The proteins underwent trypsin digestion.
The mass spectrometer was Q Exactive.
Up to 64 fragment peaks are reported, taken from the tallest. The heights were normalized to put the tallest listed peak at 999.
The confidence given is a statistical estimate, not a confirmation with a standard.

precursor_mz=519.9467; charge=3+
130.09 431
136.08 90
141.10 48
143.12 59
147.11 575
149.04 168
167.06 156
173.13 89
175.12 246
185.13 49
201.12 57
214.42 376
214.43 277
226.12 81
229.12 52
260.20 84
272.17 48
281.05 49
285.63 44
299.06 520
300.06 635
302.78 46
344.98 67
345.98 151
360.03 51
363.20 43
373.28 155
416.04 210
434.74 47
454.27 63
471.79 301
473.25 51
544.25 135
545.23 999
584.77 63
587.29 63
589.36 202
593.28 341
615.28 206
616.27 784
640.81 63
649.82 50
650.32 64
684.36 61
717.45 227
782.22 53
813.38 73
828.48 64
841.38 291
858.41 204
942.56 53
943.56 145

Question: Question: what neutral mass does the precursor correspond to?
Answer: 1556.818 Da; that is (m/z − 1.00728) times 3.

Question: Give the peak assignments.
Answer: 147.11: y1 +K; 260.20: y2 +L; 373.28: y3 +L; 589.36: y5 +TD; 717.45: y6 +K; 942.56: y8 +PQ; 471.79: y8++; 545.23: b5; 616.27: b6 +A; 841.38: b8 +PQ; 593.28: b11++ +KTD; 649.82: b12++ +L; 130.09: y1-NH3; 828.48: y7-NH3; 584.77: b11-NH3++; 640.81: b12-H2O++; 813.38: a8; 201.12: int(DL-CO); 226.12: int(PQ); 229.12: int(DL); 650.32: b12++ isotope

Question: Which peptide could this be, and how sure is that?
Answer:
1. SRGEN(+0.98)APQKTDLLK, 95%